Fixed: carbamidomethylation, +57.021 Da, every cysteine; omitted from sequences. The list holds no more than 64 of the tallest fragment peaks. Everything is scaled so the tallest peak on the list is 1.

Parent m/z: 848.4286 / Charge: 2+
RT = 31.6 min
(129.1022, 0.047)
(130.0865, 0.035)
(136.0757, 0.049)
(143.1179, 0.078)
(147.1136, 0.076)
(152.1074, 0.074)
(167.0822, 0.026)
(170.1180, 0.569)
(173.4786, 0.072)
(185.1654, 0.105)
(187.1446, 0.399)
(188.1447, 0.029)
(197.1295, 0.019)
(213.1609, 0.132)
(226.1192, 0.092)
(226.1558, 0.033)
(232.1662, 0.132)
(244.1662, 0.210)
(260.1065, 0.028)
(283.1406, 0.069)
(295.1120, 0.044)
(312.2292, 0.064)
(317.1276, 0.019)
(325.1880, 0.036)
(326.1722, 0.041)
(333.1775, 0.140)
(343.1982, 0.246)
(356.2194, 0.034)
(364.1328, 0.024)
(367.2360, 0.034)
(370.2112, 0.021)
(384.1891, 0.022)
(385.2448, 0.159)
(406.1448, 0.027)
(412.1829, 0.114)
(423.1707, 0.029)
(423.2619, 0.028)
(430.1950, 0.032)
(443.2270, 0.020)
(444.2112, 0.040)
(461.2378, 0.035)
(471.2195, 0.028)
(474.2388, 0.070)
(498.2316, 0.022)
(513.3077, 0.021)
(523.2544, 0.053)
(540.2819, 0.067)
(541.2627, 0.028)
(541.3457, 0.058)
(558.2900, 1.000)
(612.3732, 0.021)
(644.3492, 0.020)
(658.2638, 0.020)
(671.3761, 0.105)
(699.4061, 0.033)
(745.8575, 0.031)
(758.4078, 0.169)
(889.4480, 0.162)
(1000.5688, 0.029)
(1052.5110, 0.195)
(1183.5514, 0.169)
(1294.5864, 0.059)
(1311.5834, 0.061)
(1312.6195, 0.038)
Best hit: GIK(hib)QMYMSLPQGEK - fairly confident
Modified residues: hydroxyisobutyrylation on K3
Theoretical neutral mass: 1694.8372 Da
Precursor mass error: +3.2 ppm
Explained intensity: 57%
Cleavages seen: 10 of 13
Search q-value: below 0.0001
Measured neutral mass: 1694.843 Da
Peak labels: 558.2900 = y5, 343.1982 = int K(hib)Q, 1052.5110 = y9, 758.4078 = y7, 1183.5514 = y10, 889.4480 = y8, 385.2448 = b3, 333.1775 = y3, 412.1829 = int PQGE, 671.3761 = y6, 226.1192 = int PQ, 143.1179 = a2, 147.1136 = y1, 474.2388 = int K(hib)QM, 283.1406 = int PQG, 540.2819 = y5-H2O, 1294.5864 = y11-NH3, 136.0757 = imm(Y), 129.1022 = y1-H2O, 295.1120 = int MY, 444.2112 = y4-NH3, 130.0865 = y1-NH3, 461.2378 = y4, 367.2360 = b3-H2O, 423.1707 = int QMY, 260.1065 = int QM, 541.2627 = y5-NH3, 513.3077 = b4, 644.3492 = b5, 443.2270 = y4-H2O

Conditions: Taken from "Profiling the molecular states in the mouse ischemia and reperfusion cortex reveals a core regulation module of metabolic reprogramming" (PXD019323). The sample material stems from Mus musculus. Protein digestion was performed with trypsin. Instrument = Q Exactive Plus; fragmentation = HCD.